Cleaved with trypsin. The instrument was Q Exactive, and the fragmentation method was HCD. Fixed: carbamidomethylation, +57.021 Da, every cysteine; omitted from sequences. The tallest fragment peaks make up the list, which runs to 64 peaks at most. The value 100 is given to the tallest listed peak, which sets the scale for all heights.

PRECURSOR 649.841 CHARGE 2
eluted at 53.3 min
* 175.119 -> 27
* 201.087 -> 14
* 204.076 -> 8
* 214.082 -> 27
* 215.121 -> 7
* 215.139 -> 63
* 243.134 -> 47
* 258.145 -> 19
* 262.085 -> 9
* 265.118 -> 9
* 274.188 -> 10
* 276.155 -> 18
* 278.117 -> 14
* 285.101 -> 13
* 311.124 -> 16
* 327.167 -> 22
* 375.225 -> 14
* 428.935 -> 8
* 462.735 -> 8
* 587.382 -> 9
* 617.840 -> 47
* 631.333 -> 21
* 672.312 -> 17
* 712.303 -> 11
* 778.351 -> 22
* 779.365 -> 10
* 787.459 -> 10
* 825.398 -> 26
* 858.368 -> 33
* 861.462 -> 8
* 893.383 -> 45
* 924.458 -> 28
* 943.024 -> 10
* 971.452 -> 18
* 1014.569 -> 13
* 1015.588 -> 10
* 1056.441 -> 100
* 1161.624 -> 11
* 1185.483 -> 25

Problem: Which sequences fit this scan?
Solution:
1. HM[Oxidation]QVAEIVVEK	confident

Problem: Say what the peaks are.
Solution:
  258.145 y2-H2O
  276.155 y2
  285.101 b2
  375.225 y3
  462.735 b8^2+
  587.382 y5
  617.840 parent-CH4SO^2+
  712.303 b6
  787.459 y7
  825.398 b7
  924.458 b8
  1014.569 y9
  1161.624 y10

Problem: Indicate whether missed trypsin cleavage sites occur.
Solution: Missed sites: 0.

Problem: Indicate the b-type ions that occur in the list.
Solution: b2, b6, b7 and b8.

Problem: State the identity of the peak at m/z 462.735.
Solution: At m/z 462.735: b8^2+, corresponding to the first 8 residues (HMQVAEIV), charge 2+.

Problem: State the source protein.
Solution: Transcription termination factor Rho (rho, O67031), residues 257 to 267.